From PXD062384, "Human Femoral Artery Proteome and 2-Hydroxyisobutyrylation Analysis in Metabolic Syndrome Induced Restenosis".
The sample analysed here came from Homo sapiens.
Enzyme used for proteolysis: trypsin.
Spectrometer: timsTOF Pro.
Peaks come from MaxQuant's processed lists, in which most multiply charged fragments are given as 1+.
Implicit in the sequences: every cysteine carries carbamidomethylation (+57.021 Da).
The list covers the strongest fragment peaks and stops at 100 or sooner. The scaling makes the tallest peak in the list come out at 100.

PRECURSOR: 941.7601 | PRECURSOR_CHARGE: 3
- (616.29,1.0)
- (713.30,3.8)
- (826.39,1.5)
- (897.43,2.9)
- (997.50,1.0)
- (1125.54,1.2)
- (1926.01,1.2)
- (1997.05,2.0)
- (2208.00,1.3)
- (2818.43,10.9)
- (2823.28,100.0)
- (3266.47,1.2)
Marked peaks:
- y_18+, 2208.00
- b_5+, 616.29
- parent+, 2823.28
Shortlist:
1. SLFHMEDGEPYCEKDYINLFSTK [tentative]
Neutral mass: 2822.258 Da